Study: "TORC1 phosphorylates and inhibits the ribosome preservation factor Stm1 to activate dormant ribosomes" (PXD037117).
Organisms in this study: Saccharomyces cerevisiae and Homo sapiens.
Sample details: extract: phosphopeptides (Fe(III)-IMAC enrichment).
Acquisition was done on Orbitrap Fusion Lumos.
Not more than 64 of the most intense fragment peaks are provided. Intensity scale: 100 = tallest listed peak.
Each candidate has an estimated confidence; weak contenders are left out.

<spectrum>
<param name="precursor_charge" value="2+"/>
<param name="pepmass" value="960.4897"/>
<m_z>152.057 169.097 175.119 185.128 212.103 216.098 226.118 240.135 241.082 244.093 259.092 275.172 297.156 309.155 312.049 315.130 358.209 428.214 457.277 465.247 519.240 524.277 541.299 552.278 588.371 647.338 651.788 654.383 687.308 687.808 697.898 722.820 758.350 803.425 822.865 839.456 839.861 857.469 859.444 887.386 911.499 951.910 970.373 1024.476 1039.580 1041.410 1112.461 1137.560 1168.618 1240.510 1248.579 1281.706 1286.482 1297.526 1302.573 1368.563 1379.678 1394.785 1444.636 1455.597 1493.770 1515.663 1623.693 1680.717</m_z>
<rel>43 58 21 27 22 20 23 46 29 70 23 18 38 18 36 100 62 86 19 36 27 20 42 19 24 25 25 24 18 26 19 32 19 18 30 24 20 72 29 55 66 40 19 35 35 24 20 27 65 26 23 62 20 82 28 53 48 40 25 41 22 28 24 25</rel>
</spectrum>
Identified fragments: {"185.13": "internal AL", "216.10": "a2", "244.09": "b2", "275.17": "y3", "315.13": "b3", "428.21": "b4", "519.24": "y5", "524.28": "b5-17", "541.30": "b5", "647.34": "y6", "654.38": "b6", "697.90": "y13-98^2", "803.43": "y14^2", "839.46": "y8-18", "857.47": "y8", "911.50": "prec-98^2", "1024.48": "y9", "1039.58": "y10-98", "1137.56": "y10", "1168.62": "y11-98", "1248.58": "y11-18", "1281.71": "y12-98", "1379.68": "y12", "1394.79": "y13-98"}
Shortlist:
1) NEALLIELS[+79.9663]PLKEDAGK	near certain
Mods: phosphorylation on S9 | Mass error: -0.2 ppm | Bonds covered: 11 of 16